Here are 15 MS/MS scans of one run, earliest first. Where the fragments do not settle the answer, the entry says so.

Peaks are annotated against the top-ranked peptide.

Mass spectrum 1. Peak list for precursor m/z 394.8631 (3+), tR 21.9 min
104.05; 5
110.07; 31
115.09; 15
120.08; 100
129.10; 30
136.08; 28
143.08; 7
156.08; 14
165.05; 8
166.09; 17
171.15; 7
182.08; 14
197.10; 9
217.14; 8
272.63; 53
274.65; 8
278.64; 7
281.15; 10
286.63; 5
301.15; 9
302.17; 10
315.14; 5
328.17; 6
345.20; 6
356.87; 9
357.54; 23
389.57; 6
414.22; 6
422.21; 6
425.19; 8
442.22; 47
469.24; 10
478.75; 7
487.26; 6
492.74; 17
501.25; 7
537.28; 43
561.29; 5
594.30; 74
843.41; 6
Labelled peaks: y1 +Y 182.08; y5 537.28; y6 +G 594.30; b4 328.17; b5 +N 442.22; b11^2 501.25; b2-NH3 197.10; b4-NH3^2 156.08; b5-NH3 425.19; b6-NH3^2 286.63; b7-NH3^2 315.14; b11-NH3^2 492.74; a5 414.22; Imm-F 120.08; Imm-Y 136.08
Suggested sequence: GRGGNFGGR[Dimethyl]GGY
Est. probability: 0.35
Close rivals: other - 0.65

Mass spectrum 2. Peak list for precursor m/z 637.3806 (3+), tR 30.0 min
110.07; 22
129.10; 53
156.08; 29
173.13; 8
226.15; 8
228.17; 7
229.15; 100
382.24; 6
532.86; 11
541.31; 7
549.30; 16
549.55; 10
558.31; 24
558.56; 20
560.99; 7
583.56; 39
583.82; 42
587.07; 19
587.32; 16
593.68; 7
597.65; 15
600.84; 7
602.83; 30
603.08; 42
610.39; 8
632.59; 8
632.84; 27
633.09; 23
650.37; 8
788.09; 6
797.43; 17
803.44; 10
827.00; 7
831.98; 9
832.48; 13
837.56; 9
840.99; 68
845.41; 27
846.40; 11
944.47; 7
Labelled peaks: y2 +PL 229.15; y6 610.39; y8 +KV 837.56; y10^2 +VK 532.86; b7 845.41; b8 +V 944.47; b10^2 +KK 600.84; b11^2 +V 650.37; b15^2 840.99; b15-H2O^2 831.98; b15-NH3^2 832.48; int VPKG 382.24
Suggested sequence: TKREQSDVKKVPKGVPL selected as M+1
Est. probability: 0.90
Close rivals: none
Calculated monoisotopic mass: 1908.1156 Da
Intensity explained: 34%

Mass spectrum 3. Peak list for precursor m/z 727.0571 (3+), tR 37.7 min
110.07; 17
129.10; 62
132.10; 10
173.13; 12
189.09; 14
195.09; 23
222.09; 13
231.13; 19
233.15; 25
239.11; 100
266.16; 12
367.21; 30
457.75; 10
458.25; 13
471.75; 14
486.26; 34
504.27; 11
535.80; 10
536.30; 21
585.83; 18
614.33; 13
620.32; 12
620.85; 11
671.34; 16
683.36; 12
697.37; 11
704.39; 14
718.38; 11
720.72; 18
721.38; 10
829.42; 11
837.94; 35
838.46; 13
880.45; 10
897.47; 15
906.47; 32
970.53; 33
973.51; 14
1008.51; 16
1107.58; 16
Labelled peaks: y1 +L 132.10; y2 +T 233.15; y9 1008.51; y10 +V 1107.58; b2 +TH 239.11; b3 +K 367.21; b4 +H 504.27; b8^2 471.75; b9^2 +K 535.80; b11^2 +VA 620.85; b14^2 +C[Carbamidomethyl]EK 829.42; y16-NH3^2 897.47; b4-H2O 486.26; p-NH3^3 720.72; int ST 189.09; int HK 266.16; Imm-H 110.07; b9^2 iso1 536.30
Suggested sequence: THKHPNNLKVAC[Carbamidomethyl]EKTVSTL selected as M+2
Est. probability: 0.95
Close rivals: none
Calculated monoisotopic mass: 2176.1423 Da
Intensity explained: 49%

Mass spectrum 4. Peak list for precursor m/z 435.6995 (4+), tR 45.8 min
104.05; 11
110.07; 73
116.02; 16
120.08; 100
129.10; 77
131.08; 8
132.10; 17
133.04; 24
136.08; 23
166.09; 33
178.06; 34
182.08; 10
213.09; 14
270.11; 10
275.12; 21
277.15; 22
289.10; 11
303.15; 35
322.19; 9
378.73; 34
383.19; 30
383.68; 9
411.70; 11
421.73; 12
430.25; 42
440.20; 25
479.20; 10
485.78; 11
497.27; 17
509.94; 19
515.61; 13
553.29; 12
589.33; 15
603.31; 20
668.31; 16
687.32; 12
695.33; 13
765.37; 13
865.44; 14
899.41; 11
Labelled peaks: y1 +F 166.09; y2 +H 303.15; y3 +H 440.20; y4 +I 553.29; y4^2 277.15; y5 +D 668.31; y6 +P 765.37; y6^2 383.19; y7^2 +G 411.70; b2 +C[Carbamidomethyl]Q 289.10; b9-H2O^2 479.20; a1 133.04; int PD 213.09; int GPD 270.11; int HH 275.12; Imm-M 104.05; Imm-H 110.07; Imm-F 120.08
Suggested sequence: C[Carbamidomethyl]QGPRMSTGPDIHHF
Est. probability: 0.99
Close rivals: none
Calculated monoisotopic mass: 1738.7668 Da
Intensity explained: 52%

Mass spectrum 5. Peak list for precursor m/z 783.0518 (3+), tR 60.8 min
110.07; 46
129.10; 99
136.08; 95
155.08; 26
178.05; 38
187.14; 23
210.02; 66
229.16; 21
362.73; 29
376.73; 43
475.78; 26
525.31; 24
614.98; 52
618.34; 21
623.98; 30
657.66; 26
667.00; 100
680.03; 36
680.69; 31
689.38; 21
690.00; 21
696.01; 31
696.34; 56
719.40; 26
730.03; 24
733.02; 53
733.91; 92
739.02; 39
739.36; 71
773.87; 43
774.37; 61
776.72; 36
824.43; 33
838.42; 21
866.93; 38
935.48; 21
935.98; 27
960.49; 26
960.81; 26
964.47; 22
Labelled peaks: b7^2 376.73; b9^2 +PT 475.78; b10^2 +V 525.31; b12^2 +GE 618.34; b16^2 838.42; b17^2 +G 866.93; b18^2 +H 935.48; p-H2O^3 776.72; Imm-H 110.07; Imm-Y 136.08; b18^2 iso1 935.98
Suggested sequence: RRATAPVPTVGEGYGYGHESEL selected as M+1
Est. probability: 0.90
Close rivals: none
Calculated monoisotopic mass: 2345.1400 Da
Intensity explained: 25%

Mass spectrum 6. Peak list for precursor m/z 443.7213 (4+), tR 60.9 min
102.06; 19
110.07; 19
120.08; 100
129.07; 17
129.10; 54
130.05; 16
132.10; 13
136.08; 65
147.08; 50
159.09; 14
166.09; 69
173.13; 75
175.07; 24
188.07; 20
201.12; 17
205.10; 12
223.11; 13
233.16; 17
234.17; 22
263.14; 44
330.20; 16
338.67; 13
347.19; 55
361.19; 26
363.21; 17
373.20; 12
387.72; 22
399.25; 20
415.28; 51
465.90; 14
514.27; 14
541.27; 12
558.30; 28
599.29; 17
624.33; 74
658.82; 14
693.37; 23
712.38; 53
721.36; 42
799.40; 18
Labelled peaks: y1 +W 205.10; y5^2 363.21; y10^2 658.82; b2 +SI 201.12; a2 173.13; Imm-E 102.06; Imm-H 110.07; Imm-Y 136.08; Imm-W 159.09
Suggested sequence: SIASPPSYEN[Deamidated]VRHKW
Est. probability: 0.65
Close rivals: other - 0.35

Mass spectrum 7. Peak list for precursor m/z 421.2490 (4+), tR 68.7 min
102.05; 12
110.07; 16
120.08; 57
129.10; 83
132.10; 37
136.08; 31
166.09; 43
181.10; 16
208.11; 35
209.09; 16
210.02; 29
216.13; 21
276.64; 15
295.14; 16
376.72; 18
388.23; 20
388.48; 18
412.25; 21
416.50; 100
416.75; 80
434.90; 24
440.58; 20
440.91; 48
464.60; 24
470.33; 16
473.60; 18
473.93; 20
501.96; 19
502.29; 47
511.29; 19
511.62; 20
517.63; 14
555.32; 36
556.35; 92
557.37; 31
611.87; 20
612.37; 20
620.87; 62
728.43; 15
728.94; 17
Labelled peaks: y1 +L 132.10; y5 557.37; y8^2 +RLI 470.33; y10^2 +GD 556.35; y11^2 +E 620.87; y13^2 +SK 728.43; y11-H2O^2 611.87; b2-H2O 208.11; b2-NH3 209.09; b3-H2O 295.14; b5-H2O^2 276.64; p-H2O^4 416.50; p-NH3^4 416.75; int SK 216.13; Imm-E 102.05; y11-H2O^2 iso1 612.37; y13^2 iso1 728.94
Suggested sequence: QPSKEGDRLIGRVIL selected as M+1
Est. probability: 0.90
Close rivals: none
Calculated monoisotopic mass: 1679.9683 Da
Intensity explained: 48%

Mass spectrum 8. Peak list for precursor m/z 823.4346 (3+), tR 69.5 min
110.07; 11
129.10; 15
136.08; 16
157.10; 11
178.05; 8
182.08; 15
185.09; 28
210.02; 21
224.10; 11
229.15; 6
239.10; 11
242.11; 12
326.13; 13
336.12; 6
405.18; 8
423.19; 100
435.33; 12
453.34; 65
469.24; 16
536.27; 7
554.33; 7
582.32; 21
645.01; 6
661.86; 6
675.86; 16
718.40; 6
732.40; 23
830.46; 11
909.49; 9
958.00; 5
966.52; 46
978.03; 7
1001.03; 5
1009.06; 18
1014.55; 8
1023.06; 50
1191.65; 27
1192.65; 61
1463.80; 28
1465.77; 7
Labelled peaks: y1 +Y 182.08; y2 +G 239.10; y3 +S 326.13; y4 +P 423.19; y5 +L 536.27; b12^2 675.86; b13 +I 1463.80; b13^2 732.40; b15^2 +PV 830.46; b17^2 +SA 909.49; b18^2 +N 966.52; b19^2 +L 1023.06; y4-H2O 405.18; b18-NH3^2 958.00; b19-NH3^2 1014.55; int PS-CO 157.10; int PS 185.09; int PSG-H2O 224.10; int PSG 242.11; int PVSAN 469.24; int PVSANL 582.32; Imm-H 110.07; Imm-Y 136.08
Suggested sequence: LKDGRVVTSEQHIPVSANLPSGY selected as M+1
Est. probability: 0.90
Close rivals: none
Calculated monoisotopic mass: 2466.2867 Da
Intensity explained: 63%

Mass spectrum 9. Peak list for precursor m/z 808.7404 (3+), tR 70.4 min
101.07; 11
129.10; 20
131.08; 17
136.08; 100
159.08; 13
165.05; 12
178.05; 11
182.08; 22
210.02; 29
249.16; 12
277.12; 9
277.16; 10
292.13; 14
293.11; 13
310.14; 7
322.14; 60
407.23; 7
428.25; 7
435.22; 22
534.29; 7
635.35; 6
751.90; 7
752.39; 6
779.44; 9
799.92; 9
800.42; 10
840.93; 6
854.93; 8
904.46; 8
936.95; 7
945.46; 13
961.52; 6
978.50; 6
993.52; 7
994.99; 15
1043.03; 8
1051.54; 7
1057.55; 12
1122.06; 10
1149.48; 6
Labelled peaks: y1 +Y 182.08; y2 +Q 310.14; y9 1149.48; y16^2 945.46; y17^2 +V 994.99; y18^2 +L 1051.54; b2 +SA 159.08; b3 +Y 322.14; b4 +L 435.22; b5 +V 534.29; b19^2 1057.55; y2-H2O 292.13; y2-NH3 293.11; y16-NH3^2 936.95; y18-NH3^2 1043.03; a2 131.08; a4 407.23; int YL-CO 249.16; int YL 277.16; int VAEK 428.25; Imm-Q 101.07; Imm-Y 136.08
Suggested sequence: SAYLVAEKVTVITKHNDDEQY selected as M+1
Est. probability: 0.90
Close rivals: none
Calculated monoisotopic mass: 2422.2016 Da
Intensity explained: 68%

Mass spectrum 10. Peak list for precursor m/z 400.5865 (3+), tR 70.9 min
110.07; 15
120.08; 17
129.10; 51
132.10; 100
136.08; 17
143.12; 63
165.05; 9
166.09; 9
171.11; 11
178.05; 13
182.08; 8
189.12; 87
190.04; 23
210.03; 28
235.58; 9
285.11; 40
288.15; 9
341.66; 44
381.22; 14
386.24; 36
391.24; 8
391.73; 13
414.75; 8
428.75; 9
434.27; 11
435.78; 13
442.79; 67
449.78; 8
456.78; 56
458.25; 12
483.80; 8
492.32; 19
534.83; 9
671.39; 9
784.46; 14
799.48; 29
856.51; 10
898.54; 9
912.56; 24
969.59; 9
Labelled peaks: y1 +L 132.10; y2 +G 189.12; b7 799.48; b8 +I 912.56; b8^2 456.78; b10^2 +VG 534.83; y2-H2O 171.11; y9-H2O^2 483.80; b7-H2O^2 391.24; b7-NH3^2 391.73
Suggested sequence: KSINRSLIVGL
Est. probability: 0.90
Close rivals: none
Calculated monoisotopic mass: 1198.7398 Da
Intensity explained: 36%

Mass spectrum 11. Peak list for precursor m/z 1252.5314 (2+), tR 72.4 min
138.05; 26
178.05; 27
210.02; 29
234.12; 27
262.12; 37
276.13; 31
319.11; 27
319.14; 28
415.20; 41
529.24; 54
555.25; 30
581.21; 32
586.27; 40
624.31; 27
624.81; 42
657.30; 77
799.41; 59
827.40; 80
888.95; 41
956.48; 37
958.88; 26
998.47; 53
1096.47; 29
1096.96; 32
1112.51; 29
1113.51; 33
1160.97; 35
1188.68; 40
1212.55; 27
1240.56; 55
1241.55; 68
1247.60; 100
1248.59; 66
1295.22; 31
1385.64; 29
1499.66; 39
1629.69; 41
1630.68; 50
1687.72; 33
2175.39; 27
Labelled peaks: y5 555.25; b4 415.20; b6 +GG 529.24; b7 +G 586.27; b8 +A 657.30; b10 +GL 827.40; b12 +GN 998.47; b13 +N 1112.51; b14 +Q 1240.56; b17 +GSN[Deamidated] 1499.66; b18 +M 1630.68; b19 +G 1687.72; y3-H2O 276.13; b26-NH3^2 1160.97; int NF-CO 234.12; int NF 262.12; int GM[Oxidation]N 319.11; int NFG 319.14; b13 iso1 1113.51
Suggested sequence: GNSRGGGAGLGNNQGSN[Deamidated]MGGGM[Oxidation]NFGAF selected as M+1
Est. probability: 0.50
Close rivals: GNSRGGGAGLGNN[Deamidated]QGSNMGGGM[Oxidation]NFGAF selected as M+1 - 0.30; GNSRGGGAGLGNNQ[Deamidated]GSNMGGGM[Oxidation]NFGAF selected as M+1 - 0.10

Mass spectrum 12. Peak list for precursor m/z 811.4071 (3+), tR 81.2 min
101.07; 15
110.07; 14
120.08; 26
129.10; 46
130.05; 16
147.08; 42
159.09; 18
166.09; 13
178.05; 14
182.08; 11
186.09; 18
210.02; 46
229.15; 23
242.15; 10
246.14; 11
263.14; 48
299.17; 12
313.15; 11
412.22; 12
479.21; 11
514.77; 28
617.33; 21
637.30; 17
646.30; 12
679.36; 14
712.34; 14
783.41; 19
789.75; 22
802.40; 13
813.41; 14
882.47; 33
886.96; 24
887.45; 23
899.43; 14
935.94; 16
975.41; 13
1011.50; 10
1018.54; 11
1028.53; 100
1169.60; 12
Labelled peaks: y1 +Q 147.08; y2 +V 246.14; y5 +KDQ 617.33; y9 1028.53; y9^2 514.77; y1-NH3 130.05; y7-NH3 813.41; y9-NH3 1011.50; b10-H2O 975.41; a1 101.07; int IQG 299.17; int PTN 313.15; int PTNV 412.22
Suggested sequence: QATC[Carbamidomethyl]TSLGSSIQGLPTNVKDQVQ
Est. probability: 0.60
Close rivals: other - 0.40

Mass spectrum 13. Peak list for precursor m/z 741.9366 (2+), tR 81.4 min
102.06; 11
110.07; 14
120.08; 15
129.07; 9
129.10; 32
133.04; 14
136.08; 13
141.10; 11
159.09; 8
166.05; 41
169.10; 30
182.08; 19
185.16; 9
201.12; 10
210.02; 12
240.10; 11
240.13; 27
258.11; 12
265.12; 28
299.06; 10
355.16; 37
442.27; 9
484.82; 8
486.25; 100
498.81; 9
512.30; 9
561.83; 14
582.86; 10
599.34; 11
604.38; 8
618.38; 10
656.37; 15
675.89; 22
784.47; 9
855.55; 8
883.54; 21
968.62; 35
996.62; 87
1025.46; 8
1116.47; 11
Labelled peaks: y5 486.25; y6 +I 599.34; b6 656.37; b7 +K 784.47; b8 +V 883.54; b8^2 442.27; b9 +I 996.62; b9^2 498.81; b11^2 +PA 582.86; b12^2 +A 618.38; b13^2 +D 675.89; a9 968.62; int PA-CO 141.10; int PA 169.10; int SL 201.12; int PAA 240.13; int AAD 258.11; int PAAD 355.16; Imm-E 102.06
Suggested sequence: RVSLAEKVIPAADL selected as M+1
Est. probability: 0.99
Close rivals: none
Calculated monoisotopic mass: 1480.8613 Da
Intensity explained: 61%

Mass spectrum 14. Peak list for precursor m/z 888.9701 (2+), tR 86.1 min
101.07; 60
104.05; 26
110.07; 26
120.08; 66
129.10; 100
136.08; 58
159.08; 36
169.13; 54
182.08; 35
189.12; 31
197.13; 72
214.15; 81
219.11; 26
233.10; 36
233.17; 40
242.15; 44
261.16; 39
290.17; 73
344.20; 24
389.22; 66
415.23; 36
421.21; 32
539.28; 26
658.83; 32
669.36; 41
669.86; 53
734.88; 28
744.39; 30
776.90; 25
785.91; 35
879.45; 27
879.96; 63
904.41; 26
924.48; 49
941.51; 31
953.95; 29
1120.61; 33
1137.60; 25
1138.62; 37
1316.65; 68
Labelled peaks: y2 +GL 189.12; y3 +T 290.17; y4 +M 421.21; b2 +QI 242.15; b8 941.51; b5-NH3 539.28; b8-NH3 924.48; b10-NH3 1120.61; b12-H2O^2 669.36; b12-NH3^2 669.86; b13-H2O^2 734.88; b14-NH3^2 785.91; a1 101.07; a2 214.15; p-NH3^2 879.96; int TG 159.08; int PV-CO 169.13; int PV 197.13; int FA 219.11; int MT 233.10; int PVF 344.20; int PVFA 415.23; Imm-M 104.05; Imm-F 120.08
Suggested sequence: QIKGEKEQPVFAMTGL selected as M+1
Est. probability: 0.90
Close rivals: none
Calculated monoisotopic mass: 1774.9288 Da
Intensity explained: 61%

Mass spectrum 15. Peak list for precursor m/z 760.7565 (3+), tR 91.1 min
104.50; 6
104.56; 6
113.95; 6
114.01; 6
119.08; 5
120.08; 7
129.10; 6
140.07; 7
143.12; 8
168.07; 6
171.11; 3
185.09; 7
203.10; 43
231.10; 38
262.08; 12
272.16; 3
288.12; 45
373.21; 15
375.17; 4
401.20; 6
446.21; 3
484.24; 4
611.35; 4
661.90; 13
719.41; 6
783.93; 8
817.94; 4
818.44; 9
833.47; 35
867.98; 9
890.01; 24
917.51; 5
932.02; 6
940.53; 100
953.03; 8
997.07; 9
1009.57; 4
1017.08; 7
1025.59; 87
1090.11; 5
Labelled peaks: y11^2 661.90; y12^2 +D 719.41; y13^2 +E 783.93; y14^2 +V 833.47; y15^2 +I 890.01; y16^2 +T 940.53; y17^2 +I 997.07; y18^2 +G 1025.59; y19^2 +E 1090.11; b2 +TE 231.10; b3 +G 288.12; b4 +I 401.20; y16-NH3^2 932.02; y18-NH3^2 1017.08; b5-H2O 484.24; a2 203.10; a4 373.21; int GI-CO 143.12; int GI 171.11; int PS 185.09; int GIT 272.16
Suggested sequence: TEGITIVEDINKRREPLPSL
Est. probability: 0.90
Close rivals: none
Calculated monoisotopic mass: 2279.2485 Da
Intensity explained: 80%

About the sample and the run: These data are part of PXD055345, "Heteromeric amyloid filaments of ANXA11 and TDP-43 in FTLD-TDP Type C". Organism: Homo sapiens. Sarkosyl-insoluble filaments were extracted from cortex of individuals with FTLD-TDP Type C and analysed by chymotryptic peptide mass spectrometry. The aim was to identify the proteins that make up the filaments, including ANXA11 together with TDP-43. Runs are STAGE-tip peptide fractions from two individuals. Conditions of this sample: material: prefrontal cortex, sarkosyl-insoluble filament extract; clinical group: FTLD-TDP type C; extract: sarkosyl-insoluble, chymotrypsin digest; fraction: 4. Proteins were digested with chymotrypsin. MS/MS on Q Exactive Plus, fragmentation by HCD.